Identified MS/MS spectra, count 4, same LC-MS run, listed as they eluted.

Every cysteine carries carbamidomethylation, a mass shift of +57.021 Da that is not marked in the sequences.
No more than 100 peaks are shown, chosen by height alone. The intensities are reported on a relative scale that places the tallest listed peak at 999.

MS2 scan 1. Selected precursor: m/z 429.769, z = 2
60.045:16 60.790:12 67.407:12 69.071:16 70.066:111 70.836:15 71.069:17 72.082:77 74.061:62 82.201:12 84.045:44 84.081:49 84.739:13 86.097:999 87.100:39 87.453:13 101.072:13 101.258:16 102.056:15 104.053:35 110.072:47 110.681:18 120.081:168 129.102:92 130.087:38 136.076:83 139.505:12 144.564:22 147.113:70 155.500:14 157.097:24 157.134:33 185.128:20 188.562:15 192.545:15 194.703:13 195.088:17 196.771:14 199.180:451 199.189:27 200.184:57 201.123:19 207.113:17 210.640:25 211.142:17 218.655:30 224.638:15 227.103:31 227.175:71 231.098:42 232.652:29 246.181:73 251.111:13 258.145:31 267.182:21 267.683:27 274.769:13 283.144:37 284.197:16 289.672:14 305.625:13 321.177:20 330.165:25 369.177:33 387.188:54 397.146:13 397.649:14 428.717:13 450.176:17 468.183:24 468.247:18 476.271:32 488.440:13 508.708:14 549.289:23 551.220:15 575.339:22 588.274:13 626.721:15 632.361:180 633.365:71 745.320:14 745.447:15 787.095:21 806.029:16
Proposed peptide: LIGVTEVK
Confidence: 0.99
Elemental formula: C39H71N9O12; Calculated monoisotopic mass: 857.5222 Da; Protein match: Phospholipid/glycerol acyltransferase domain-containing protein (agpat3, A0A8P4G089)
Peak labels:
  147.11 y(1)
  246.18 y(2)
  476.27 y(4)
  575.34 y(5)
  632.36 y(6)
  745.45 y(7)
  227.18 b(2)
  284.20 b(3)
  129.10 y(1)-H2O
  130.09 y(1)-NH3
  199.18 a(2)
  157.10 int GV
  201.12 int VT
  231.10 int TE
  258.15 int GVT
  330.17 int VTE
  387.19 int GVTE
  72.08 immonium V
  74.06 immonium T
  84.05 immonium E-H2O
  84.08 immonium K-NH3
  86.10 immonium L/I
  102.06 immonium E
  87.10 immonium L/I isotope
  200.18 a(2) isotope
  633.37 y(6) isotope

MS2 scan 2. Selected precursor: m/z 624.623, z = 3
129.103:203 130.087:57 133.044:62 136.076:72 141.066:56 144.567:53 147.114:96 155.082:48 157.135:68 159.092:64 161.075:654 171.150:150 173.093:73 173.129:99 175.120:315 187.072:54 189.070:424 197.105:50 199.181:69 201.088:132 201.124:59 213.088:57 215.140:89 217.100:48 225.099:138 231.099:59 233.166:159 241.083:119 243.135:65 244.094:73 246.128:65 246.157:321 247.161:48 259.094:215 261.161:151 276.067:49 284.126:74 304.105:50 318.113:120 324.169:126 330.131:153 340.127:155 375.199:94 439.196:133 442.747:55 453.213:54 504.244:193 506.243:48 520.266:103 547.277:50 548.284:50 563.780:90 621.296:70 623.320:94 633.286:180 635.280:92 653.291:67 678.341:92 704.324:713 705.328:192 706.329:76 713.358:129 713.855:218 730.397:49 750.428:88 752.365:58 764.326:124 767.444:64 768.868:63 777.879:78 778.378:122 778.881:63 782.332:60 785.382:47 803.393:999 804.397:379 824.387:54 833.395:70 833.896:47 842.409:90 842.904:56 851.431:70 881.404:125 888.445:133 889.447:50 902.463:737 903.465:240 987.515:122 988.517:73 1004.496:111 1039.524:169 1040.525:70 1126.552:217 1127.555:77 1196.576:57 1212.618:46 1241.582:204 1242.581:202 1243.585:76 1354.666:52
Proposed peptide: GMEEAIDSHVVAEEEAR
Confidence: 0.90
Elemental formula: C76H122N22O31S; Calculated monoisotopic mass: 1870.8367 Da; Protein match: MICOS complex subunit MIC60 (immt, A0A8C4DWH4)
Peak labels:
  175.12 y(1)
  246.16 y(2)
  375.20 y(3)
  504.24 y(4)
  633.29 y(5)
  704.32 y(6)
  803.39 y(7)
  902.46 y(8)
  1039.52 y(9)
  520.27 y(9) 2+
  1126.55 y(10)
  563.78 y(10) 2+
  1241.58 y(11)
  621.30 y(11) 2+
  1354.67 y(12)
  713.36 y(13) 2+
  777.88 y(14) 2+
  189.07 b(2)
  318.11 b(3)
  785.38 y(7)-H2O
  768.87 y(14)-H2O 2+
  833.40 y(15)-H2O 2+
  161.08 a(2)
  173.09 int EA-CO
  197.11 int SH-CO
  201.09 int EA
  225.10 int SH
  231.10 int EE-CO
  241.08 int EE-H2O
  259.09 int EE
  324.17 int SHV
  330.13 int EEA
  340.13 int DSH
  439.20 int DSHV
  453.21 int IDSH
  247.16 y(2) isotope
  705.33 y(6) isotope
  706.33 y(6) 2nd isotope
  713.86 y(13) 2+ isotope
  778.38 y(14) 2+ isotope
  778.88 y(14) 2+ 2nd isotope
  804.40 y(7) isotope
  833.90 y(15)-H2O 2+ isotope
  903.47 y(8) isotope
  1040.53 y(9) isotope
  1127.56 y(10) isotope
  1242.58 y(11) isotope
  1243.59 y(11) 2nd isotope

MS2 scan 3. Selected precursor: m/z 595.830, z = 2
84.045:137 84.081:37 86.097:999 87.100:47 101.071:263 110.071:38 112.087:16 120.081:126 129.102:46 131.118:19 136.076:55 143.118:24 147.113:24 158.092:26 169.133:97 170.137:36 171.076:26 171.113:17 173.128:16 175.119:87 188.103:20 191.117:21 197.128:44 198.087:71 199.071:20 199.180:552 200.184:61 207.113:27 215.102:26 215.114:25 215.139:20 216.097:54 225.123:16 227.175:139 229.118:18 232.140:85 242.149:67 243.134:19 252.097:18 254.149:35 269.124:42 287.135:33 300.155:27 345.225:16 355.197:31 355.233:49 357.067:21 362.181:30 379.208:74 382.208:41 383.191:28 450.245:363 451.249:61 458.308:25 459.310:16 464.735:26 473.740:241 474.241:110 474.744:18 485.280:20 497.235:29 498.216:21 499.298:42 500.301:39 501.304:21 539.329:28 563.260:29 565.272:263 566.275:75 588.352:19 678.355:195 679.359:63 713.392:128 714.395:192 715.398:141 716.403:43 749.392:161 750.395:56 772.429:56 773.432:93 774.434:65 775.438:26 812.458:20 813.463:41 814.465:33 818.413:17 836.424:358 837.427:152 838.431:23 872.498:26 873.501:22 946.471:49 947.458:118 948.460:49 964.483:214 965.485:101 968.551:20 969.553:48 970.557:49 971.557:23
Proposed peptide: LIQSALDAFGR
Confidence: 0.99
Elemental formula: C53H87N15O16; Calculated monoisotopic mass: 1189.6455 Da; Protein match: Peroxisomal multifunctional enzyme type 2 (hsd17b4, A0A8C4I4R0)
Peak labels:
  175.12 y(1)
  232.14 y(2)
  379.21 y(3)
  450.25 y(4)
  565.27 y(5)
  678.36 y(6)
  749.39 y(7)
  836.42 y(8)
  964.48 y(9)
  227.18 b(2)
  355.23 b(3)
  158.09 y(1)-NH3
  215.11 y(2)-NH3
  362.18 y(3)-NH3
  818.41 y(8)-H2O
  946.47 y(9)-H2O
  947.46 y(9)-NH3
  473.74 y(9)-H2O 2+
  199.18 a(2)
  188.10 int QS-CO
  198.09 int QS-H2O
  216.10 int QS
  229.12 int LD
  242.15 int IQ
  269.12 int QSA-H2O
  287.14 int QSA
  300.16 int ALD
  84.05 immonium Q-NH3
  86.10 immonium L/I
  101.07 immonium Q
  112.09 immonium R-NH3
  120.08 immonium F
  87.10 immonium L/I isotope
  200.18 a(2) isotope
  451.25 y(4) isotope
  474.24 y(9)-H2O 2+ isotope
  474.74 y(9)-H2O 2+ 2nd isotope
  566.28 y(5) isotope
  679.36 y(6) isotope
  750.40 y(7) isotope
  837.43 y(8) isotope
  838.43 y(8) 2nd isotope
  948.46 y(9)-NH3 isotope
  965.49 y(9) isotope

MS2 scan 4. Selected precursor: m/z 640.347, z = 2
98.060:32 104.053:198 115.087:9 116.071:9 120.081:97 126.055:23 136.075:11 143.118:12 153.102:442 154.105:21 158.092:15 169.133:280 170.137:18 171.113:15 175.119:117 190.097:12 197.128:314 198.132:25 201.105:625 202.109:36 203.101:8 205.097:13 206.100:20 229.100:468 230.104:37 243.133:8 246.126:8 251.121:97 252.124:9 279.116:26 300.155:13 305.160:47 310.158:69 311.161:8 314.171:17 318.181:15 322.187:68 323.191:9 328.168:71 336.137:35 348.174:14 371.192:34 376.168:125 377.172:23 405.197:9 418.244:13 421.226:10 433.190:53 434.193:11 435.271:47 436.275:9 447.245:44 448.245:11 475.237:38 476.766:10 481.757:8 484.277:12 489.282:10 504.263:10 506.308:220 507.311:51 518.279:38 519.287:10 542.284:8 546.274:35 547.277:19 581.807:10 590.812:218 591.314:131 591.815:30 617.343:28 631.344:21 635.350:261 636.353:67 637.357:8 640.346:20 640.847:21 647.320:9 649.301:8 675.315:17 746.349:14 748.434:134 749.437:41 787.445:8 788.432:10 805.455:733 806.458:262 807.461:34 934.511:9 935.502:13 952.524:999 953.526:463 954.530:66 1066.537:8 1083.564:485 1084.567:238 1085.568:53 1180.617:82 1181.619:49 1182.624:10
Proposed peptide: VPMFGLEAIFR
Confidence: 0.99
Elemental formula: C61H94N14O14S; Calculated monoisotopic mass: 1278.6795 Da; Protein match: Sarcosine dehydrogenase, mitochondrial (sardh, A0A8C4NZ72)
Peak labels:
  175.12 y(1)
  322.19 y(2)
  435.27 y(3)
  506.31 y(4)
  635.35 y(5)
  318.18 y(5) 2+
  748.43 y(6)
  805.46 y(7)
  952.52 y(8)
  476.77 y(8) 2+
  1083.56 y(9)
  542.28 y(9) 2+
  1180.62 y(10)
  590.81 y(10) 2+
  197.13 b(2)
  328.17 b(3)
  475.24 b(4)
  158.09 y(1)-NH3
  305.16 y(2)-NH3
  418.24 y(3)-NH3
  489.28 y(4)-NH3
  617.34 y(5)-H2O
  787.45 y(7)-H2O
  788.43 y(7)-NH3
  934.51 y(8)-H2O
  935.50 y(8)-NH3
  1066.54 y(9)-NH3
  581.81 y(10)-H2O 2+
  310.16 b(3)-H2O
  169.13 a(2)
  447.25 a(4)
  631.34 parent-H2O 2+
  640.35 parent 2+
  143.12 int GL-CO
  171.11 int GL
  201.11 int PM-CO
  205.10 int FG
  229.10 int PM
  243.13 int LE
  251.12 int MF-CO
  279.12 int MF
  300.16 int GLE
  314.17 int LEA
  336.14 int MFG
  371.19 int GLEA
  376.17 int PMF
  433.19 int PMFG
  546.27 int PMFGL
  675.32 int PMFGLE
  104.05 immonium M
  120.08 immonium F
  170.14 a(2) isotope
  198.13 b(2) isotope
  202.11 int PM-CO isotope
  230.10 int PM isotope
  252.12 int MF-CO isotope
  311.16 b(3)-H2O isotope
  323.19 y(2) isotope
  377.17 int PMF isotope
  434.19 int PMFG isotope
  436.28 y(3) isotope
  448.25 a(4) isotope
  507.31 y(4) isotope
  547.28 int PMFGL isotope
  591.31 y(10) 2+ isotope
  591.82 y(10) 2+ 2nd isotope
  636.35 y(5) isotope
  637.36 y(5) 2nd isotope
  640.85 parent 2+ isotope
  749.44 y(6) isotope
  806.46 y(7) isotope
  807.46 y(7) 2nd isotope
  953.53 y(8) isotope
  954.53 y(8) 2nd isotope
  1084.57 y(9) isotope
  1085.57 y(9) 2nd isotope
  1181.62 y(10) isotope
  1182.62 y(10) 2nd isotope

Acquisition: The biological material was derived from Dicentrarchus labrax. Recorded for this sample: material: liver; time: 85 days of feeding. The digest was prepared with trypsin. The data come from Q Exactive.